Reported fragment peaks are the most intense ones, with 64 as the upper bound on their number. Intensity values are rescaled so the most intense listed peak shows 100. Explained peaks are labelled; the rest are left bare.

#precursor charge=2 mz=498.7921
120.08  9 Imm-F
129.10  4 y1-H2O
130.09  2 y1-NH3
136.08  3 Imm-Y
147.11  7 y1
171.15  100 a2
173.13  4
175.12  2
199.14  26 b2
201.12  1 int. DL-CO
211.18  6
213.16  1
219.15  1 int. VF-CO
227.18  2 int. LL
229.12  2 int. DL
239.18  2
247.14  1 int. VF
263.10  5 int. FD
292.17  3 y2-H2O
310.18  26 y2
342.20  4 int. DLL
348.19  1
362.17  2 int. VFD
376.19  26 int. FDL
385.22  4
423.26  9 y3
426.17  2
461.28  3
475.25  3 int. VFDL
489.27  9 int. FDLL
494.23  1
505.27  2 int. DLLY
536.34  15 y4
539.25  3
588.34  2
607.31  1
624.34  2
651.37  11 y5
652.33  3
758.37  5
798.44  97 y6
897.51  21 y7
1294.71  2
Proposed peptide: VVFDLLYK - confident
Theoretical neutral mass: 995.5692 Da
Matched intensity: 90%
Bonds covered: 7 of 7
Measured neutral mass: 995.570 Da

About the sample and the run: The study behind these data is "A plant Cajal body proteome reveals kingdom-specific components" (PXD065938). Source species: Nicotiana benthamiana. Experimental condition: material: leaf nuclear fractions and isolated Cajal bodies; extract: fluorescence-activated sorted nuclei and particles, crosslink reversed; method: label-free, Orbitrap Exploris 480, top20 HCD; pooled peak list. Digestion protease: trypsin. Peaks come from MaxQuant's processed lists, in which most multiply charged fragments are given as 1+.